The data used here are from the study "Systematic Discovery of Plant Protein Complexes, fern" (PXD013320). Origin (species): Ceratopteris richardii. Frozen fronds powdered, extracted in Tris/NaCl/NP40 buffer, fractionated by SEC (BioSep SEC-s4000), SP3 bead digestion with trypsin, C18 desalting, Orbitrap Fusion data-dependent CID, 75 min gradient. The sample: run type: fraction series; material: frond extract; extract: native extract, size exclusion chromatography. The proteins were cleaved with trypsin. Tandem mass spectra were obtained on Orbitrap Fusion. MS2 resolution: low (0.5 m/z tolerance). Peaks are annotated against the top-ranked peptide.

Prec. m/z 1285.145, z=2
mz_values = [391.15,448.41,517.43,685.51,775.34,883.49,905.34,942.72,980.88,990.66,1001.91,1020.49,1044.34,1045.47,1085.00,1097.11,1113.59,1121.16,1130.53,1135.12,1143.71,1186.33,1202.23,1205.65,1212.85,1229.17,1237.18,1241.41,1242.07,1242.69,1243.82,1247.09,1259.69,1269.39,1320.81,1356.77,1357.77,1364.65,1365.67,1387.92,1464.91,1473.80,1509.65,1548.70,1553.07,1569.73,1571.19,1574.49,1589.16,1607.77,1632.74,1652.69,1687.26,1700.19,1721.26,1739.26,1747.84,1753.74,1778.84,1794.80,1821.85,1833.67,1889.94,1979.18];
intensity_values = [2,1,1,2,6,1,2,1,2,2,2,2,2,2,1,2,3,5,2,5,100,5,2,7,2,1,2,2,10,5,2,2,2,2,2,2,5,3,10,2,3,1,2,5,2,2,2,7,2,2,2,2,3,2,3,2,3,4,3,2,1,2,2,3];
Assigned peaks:
448.41,y4
775.34,y7 +PTE
1242.69,y11
1357.77,y12 +D
1143.71,y21²⁺
1794.80,b17
1243.82,y11+i
Plausible peptides:
* AIVPPNAGYVTEDLEPQPTEFGPK: 90%
Elemental formula: C117H177N27O38
Intensity explained: 44%
Cleavages seen: 5 of 23
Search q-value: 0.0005
Protein match: peptidylprolyl isomerase (KP509_03G097800, A0A8T2VA49)
Residues: 169-192
Taxon: Ceratopteris richardii